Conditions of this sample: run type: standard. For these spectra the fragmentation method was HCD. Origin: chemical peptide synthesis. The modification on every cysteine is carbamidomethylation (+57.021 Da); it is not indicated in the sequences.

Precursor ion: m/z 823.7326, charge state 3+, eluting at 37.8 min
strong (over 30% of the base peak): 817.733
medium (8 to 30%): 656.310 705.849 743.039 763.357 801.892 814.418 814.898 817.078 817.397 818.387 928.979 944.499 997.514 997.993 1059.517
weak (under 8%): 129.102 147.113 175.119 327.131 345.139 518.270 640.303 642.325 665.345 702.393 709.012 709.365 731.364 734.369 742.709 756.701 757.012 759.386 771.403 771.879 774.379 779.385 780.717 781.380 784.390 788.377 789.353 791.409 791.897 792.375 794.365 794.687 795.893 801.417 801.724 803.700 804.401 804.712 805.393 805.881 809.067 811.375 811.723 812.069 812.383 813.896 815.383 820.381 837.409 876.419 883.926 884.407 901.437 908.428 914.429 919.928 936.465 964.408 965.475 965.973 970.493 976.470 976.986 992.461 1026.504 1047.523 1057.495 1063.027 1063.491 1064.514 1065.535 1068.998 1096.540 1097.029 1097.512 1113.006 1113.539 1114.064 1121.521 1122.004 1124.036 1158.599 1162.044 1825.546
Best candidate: ENTMHSLDRNIVDGGQALGQWK
ID confidence: secure, 99%
Formula: C104H165N33O35S; Observed mass: 2468.176 Da
Fragment matches: 129.102 y1-H2O, 147.113 y1, 327.131 b3-H2O, 345.139 b3, 518.270 y4, 656.310 b11²⁺, 702.393 y6, 705.849 b12²⁺, 742.709 y20³⁺, 763.357 b13²⁺, 771.403 y14²⁺, 780.717 y21³⁺, 811.375 b15-H2O²⁺, 817.733 precursor-H2O³⁺, 820.381 b15²⁺, 884.407 b16²⁺, 919.928 b17²⁺, 928.979 y17²⁺, 944.499 y9, 976.470 b18²⁺, 997.514 y18²⁺, 1059.517 y10, 1063.027 y19²⁺, 1068.998 b20²⁺, 1113.539 y20²⁺, 1158.599 y11, 1162.044 b21²⁺